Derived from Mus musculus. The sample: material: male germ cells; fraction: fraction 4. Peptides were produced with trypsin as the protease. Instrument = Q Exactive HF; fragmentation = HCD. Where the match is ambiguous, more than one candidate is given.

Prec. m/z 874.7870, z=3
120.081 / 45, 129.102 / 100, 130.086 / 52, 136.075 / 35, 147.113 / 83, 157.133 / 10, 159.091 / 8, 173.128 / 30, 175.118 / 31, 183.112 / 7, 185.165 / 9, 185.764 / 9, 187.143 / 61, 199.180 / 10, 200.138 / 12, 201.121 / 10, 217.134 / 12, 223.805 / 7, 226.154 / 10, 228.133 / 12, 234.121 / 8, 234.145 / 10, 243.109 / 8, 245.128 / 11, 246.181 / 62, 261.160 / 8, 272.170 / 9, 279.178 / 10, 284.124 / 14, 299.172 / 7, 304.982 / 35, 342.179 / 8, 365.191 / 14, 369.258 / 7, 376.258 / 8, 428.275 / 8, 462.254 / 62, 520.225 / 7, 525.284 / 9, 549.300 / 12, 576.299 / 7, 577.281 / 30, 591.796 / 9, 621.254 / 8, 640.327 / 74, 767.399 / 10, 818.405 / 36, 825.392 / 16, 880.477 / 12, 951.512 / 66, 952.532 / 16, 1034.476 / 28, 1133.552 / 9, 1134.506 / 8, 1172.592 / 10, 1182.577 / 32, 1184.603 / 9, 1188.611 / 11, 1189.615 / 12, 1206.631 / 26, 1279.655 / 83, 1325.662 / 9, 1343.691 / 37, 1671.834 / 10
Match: KPADLQNLAPGTHPPFITFN(+0.98)SEVK - very strong
Modifications: deamidation on N20 | Elemental formula: C120H184N30O36 | Monoisotopic mass: 2621.3490 Da | Error: -3.7 ppm | Intensity explained: 65% | Bond coverage: 12 of 23 | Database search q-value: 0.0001 | Order taken from the database: K1-P2, A3-N7, P10-T12, P15-I17, T18-F19, S21-E22
Fragment assignments: 120.081 -> imm(F) | 129.102 -> y1-H2O | 130.086 -> y1-NH3 | 147.113 -> y1 | 200.138 -> NL-CO internal | 217.134 -> PF-CO internal | 226.154 -> b2 | 228.133 -> NL internal | 243.109 -> QN internal | 245.128 -> PF internal | 246.181 -> y2 | 279.178 -> b3-H2O | 284.124 -> PAD internal | 342.179 -> PPF internal | 462.254 -> y4 | 577.281 -> y5 | 591.796 -> y10²⁺ | 640.327 -> y11²⁺ | 767.399 -> b7 | 825.392 -> y7 | 880.477 -> b8 | 951.512 -> b9 | 1182.577 -> y10 | 1188.611 -> b12-H2O | 1189.615 -> b12-NH3 | 1206.631 -> b12 | 1279.655 -> y11 | 1325.662 -> b13-H2O | 1343.691 -> b13 | 1671.834 -> y15